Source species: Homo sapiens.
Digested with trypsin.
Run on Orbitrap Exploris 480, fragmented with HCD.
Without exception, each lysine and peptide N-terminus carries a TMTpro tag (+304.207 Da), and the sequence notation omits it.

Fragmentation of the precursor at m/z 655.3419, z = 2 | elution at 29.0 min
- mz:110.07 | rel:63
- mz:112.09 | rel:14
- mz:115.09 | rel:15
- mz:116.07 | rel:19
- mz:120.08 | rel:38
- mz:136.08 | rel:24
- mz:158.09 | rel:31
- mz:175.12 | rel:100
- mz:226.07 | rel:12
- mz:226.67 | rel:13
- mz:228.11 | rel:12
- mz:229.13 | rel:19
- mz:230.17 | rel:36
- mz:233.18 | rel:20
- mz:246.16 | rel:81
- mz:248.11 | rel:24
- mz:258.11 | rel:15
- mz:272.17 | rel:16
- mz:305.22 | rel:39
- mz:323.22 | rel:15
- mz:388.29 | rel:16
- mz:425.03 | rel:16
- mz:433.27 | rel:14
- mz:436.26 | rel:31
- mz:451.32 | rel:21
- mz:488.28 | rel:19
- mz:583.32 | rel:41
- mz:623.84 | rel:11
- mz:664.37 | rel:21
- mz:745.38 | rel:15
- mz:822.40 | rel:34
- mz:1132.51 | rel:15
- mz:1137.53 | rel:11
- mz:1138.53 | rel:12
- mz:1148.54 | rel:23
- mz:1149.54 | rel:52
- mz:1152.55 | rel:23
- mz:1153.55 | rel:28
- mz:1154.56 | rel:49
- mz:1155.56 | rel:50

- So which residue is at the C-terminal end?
  Arginine, symbol R.

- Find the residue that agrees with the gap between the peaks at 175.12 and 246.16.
  Here the gap is 71.04, a match for alanine (A) with its residue mass of 71.04.

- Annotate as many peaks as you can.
  - Imm-R-NH3, 112.09
- y1-NH3, 158.09
- y1, 175.12
- y2-NH3, 229.13
- y2, 246.16
- intact tag, 305.22
- b1, 436.26
- y4, 488.28
- y6, 745.38
- b4, 822.40

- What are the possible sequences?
  MEQELEAR
Probability correct: 0.99

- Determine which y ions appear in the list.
  y1, y2, y4 and y6.